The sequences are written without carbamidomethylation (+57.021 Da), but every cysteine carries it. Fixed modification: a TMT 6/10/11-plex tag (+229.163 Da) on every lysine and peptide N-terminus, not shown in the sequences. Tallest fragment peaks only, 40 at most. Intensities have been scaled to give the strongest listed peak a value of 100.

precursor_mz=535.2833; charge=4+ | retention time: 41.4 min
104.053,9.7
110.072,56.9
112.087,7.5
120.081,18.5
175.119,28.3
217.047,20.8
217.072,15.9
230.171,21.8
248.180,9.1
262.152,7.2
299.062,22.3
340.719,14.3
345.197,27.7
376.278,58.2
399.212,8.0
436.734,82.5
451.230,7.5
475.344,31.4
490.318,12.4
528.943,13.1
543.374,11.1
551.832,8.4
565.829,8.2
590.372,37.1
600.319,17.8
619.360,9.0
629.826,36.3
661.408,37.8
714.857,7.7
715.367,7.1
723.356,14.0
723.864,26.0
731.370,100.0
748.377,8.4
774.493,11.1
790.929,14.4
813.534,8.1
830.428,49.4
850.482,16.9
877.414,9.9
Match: LLSHALEHMETTFHSR
Posterior probability: 0.99
PTMs: only the fixed ones
Molecular formula: C91[13C]4H149N26[15N]O27S
Error: +4.6 ppm
Observed mass: 2137.104 Da
Residues whose order the peaks leave open: L1-S3, A5-H8, T11-F13
Fragment annotation: 104.053 is M immonium, 110.072 is H immonium, 112.087 is R-NH3 immonium, 120.081 is F immonium, 175.119 is y1, 230.171 is cleaved tag, 262.152 is y2, 340.719 is b4 2+, 399.212 is y3, 543.374 is b3, 565.829 is b8 2+, 748.377 is y6, 877.414 is y7

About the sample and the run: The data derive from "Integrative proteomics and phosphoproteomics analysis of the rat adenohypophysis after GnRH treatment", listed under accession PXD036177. The sample was obtained from Rattus norvegicus. Sample details: material: adenohypophysis; multiplexed conditions: negative control and GnRH (gonadorelin) treated. Digestion was done with trypsin. Acquisition: HCD on Q Exactive HF.